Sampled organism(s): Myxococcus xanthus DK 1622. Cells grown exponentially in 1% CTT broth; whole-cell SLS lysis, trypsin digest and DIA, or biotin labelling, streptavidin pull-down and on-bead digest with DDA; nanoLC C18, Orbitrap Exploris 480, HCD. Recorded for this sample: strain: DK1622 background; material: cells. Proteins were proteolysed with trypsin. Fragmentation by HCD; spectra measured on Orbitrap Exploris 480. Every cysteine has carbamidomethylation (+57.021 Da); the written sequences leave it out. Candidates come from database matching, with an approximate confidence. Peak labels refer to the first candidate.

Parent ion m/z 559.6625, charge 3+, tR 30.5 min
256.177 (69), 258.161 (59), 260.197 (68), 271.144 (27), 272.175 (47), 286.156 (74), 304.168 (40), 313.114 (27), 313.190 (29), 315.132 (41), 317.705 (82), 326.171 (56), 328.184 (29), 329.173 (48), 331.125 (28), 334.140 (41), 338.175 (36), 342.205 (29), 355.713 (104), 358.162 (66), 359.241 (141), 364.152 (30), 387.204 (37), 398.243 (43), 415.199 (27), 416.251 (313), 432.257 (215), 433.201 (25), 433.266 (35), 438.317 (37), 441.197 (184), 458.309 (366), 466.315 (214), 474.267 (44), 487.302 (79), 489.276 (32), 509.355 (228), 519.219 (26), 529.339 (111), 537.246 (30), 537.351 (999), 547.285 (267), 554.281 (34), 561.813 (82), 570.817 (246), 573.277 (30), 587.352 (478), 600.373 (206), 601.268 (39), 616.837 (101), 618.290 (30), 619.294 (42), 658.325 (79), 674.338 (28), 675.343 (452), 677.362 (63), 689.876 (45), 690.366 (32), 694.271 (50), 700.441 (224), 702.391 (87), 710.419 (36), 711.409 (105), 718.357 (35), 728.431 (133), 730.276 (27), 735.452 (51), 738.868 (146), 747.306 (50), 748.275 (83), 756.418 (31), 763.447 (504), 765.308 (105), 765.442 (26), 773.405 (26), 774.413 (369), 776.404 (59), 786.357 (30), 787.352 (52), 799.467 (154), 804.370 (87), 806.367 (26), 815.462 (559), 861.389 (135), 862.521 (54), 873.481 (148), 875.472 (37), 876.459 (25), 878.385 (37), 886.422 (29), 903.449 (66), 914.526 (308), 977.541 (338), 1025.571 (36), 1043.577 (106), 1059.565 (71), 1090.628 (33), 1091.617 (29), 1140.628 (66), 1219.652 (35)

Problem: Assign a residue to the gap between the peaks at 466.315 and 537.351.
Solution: Observed difference: 71.036. Matching residue: alanine (A). Residue mass: 71.037.

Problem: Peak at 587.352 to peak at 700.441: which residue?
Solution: Observed 113.089, residue mass 113.084, matched to leucine or isoleucine (L/I).

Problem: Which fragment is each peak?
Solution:
359.241: y_3
458.309: y_4
587.352: y_5
700.441: y_6
815.462: y_7
914.526: y_8
1043.577: y_9
1140.628: y_10
570.817: y_10(2+)
711.409: y_13(2+)
256.177: b_2
466.315: b_4
537.351: b_5
317.705: b_6(2+)
763.447: b_7
862.521: b_8
977.541: b_9
489.276: b_9(2+)
1090.628: b_10
342.205: y_6-NH3(2+)
1025.571: y_9-H2O
561.813: y_10-H2O(2+)
438.317: a_4
509.355: a_5
735.452: a_7
326.171: internal PEV
358.162: internal DLE
441.197: internal PEVD
554.281: internal PEVDL

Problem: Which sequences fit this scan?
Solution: RVPLAPEVDLEVIAR, probability 99%